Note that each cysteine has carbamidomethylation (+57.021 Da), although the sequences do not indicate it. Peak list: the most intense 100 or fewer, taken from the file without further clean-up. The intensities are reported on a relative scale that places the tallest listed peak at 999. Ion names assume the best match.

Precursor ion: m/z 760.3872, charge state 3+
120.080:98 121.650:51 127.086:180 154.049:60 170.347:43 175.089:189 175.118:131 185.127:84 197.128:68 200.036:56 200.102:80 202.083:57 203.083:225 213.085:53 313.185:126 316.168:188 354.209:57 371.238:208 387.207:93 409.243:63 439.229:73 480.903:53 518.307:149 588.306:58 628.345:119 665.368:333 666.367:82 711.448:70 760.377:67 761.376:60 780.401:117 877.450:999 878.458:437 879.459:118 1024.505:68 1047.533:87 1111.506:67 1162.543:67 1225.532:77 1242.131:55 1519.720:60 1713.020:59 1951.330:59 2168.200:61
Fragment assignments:
y1 175.118
y3 371.238
y4 518.307
y5 665.368
y6 780.401
y7 877.450
y7++ 439.229
y9 1111.506
b2 203.083
b3 316.168
b4 387.207
b6 628.345
y3-NH3 354.209
a2 175.089
internal-LA 185.127
internal-PV 197.128
internal-AQ 200.102
internal-NS 202.083
internal-PD 213.085
internal-LAQ 313.185
immonium F 120.080
y5 iso1 666.367
y7 iso1 878.458
y7 iso2 879.459
Candidates:
- AMLAQLLAELNSM(ox)PDFFPVR, probability 0.99
Chemical formula: C103H163N25O29S2
Monoisotopic mass: 2278.1490 Da
Share of listed intensity explained: 75%
Bonds covered: 11 of 19
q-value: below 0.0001
From protein: Cell division cycle-associated 7-like protein (CDCA7L, Q96GN5)
Residues: 226-245
Measured neutral mass: 2278.140 Da
Stretches of unproven order: A1-M2, Q5-L6, L7-N11, S12-M13, P18-V19

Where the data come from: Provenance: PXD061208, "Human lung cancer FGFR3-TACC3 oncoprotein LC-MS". Sample: Homo sapiens. Recorded for this sample: strain: A549; material: cell lysate immunoprecipitate; extract: anti-FLAG immunoprecipitation. Enzymatic digestion was performed using trypsin. Instrument = Orbitrap Exploris 480; fragmentation = HCD.